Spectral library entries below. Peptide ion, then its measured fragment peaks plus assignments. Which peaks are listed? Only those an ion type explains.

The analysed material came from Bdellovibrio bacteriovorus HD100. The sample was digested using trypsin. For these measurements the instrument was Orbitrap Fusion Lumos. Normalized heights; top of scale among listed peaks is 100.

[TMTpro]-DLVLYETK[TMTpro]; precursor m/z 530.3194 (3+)
136.075 49 imm(Y)
265.118 7 int YE-CO
293.113 5 int YE
305.214 9 tag ion
332.201 3 y3-H2O²⁺
420.241 24 b1
451.319 44 y1
505.330 8 a2
533.324 57 b2
552.366 48 y2
604.397 17 a3
632.393 100 b3
663.398 13 y3-H2O
681.409 20 y3
717.480 4 a4
745.476 59 b4
826.467 2 y4-H2O
844.471 11 y4
908.534 3 b5
Chance of being right: 0.99

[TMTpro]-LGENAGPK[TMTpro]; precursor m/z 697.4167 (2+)
305.214 36 tag ion
390.303 31 a1
418.298 75 b1
451.319 15 y1
475.319 22 b2
548.372 90 y2
576.366 15 a3
604.360 36 b3
605.393 100 y3
676.430 48 y4
688.413 21 p-H2O²⁺
688.904 40 p-NH3²⁺
690.410 9 a4
718.404 65 b4
761.449 17 a5
771.426 4 b5-H2O
773.447 9 y5-NH3
789.440 71 b5
790.473 42 y5
846.463 61 b6
901.508 4 y6-H2O
919.512 10 y6
943.518 6 b7
958.530 4 y7-H2O
959.514 5 y7-NH3
976.536 70 y7
Chance of being right: 0.99

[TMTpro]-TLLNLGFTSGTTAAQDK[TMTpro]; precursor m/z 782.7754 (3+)
305.214 34 tag ion
406.257 15 b1
451.319 100 y1
519.347 34 b2
566.346 43 y2
632.429 39 b3
677.374 21 y3-NH3
694.404 35 y3
746.473 69 b4
765.441 58 y4
836.482 23 y5
859.554 22 b5
916.578 68 b6
919.508 13 y6-H2O
1063.646 32 b7
Chance of being right: 0.99